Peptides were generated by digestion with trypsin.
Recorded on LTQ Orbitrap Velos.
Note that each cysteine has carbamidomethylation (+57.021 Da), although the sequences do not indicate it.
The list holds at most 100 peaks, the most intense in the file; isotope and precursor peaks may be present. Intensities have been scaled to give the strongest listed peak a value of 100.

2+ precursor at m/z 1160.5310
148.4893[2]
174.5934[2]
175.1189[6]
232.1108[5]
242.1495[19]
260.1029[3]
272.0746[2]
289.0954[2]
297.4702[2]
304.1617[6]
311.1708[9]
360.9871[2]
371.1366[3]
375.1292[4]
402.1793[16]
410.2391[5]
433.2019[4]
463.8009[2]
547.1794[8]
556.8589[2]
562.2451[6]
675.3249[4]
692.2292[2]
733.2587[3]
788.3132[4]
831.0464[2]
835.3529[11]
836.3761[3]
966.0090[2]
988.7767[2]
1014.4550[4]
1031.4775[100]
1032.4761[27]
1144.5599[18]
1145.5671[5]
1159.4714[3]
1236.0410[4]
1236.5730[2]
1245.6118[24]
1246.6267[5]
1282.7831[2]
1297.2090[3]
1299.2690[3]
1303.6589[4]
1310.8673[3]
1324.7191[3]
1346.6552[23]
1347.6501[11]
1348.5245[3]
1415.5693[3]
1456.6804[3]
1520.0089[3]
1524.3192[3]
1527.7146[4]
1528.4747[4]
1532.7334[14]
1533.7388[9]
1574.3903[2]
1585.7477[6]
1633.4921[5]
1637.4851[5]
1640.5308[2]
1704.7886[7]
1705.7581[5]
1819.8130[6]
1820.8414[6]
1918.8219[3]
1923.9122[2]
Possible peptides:
- IQCVDGN[+0.9840]WTTLPVCIEEER (confidence 98%)
Elemental formula: C98H154N26O35S2 | Calculated monoisotopic mass: 2319.0511 Da | Precursor error: -1.6 ppm | Observed mass: 2319.047 Da | Residues the ladder does not order: I1-Q2, G6-N7, P12-V13
Peak identities: 175.1189 is y1 | 232.1108 is int. CV-CO | 242.1495 is b2 | 260.1029 is int. CV | 289.0954 is int. QC | 304.1617 is y2 | 375.1292 is int. CVD | 402.1793 is b3 | 433.2019 is y3 | 562.2451 is y4 | 675.3249 is y5 | 788.3132 is b7 | 835.3529 is y6 | 1014.4550 is y8-NH3 | 1031.4775 is y8 | 1032.4761 is y8 isotope | 1144.5599 is y9 | 1145.5671 is y9 isotope | 1245.6118 is y10 | 1346.6552 is y11 | 1347.6501 is y11 isotope | 1532.7334 is y12 | 1533.7388 is y12 isotope | 1704.7886 is y14 | 1819.8130 is y15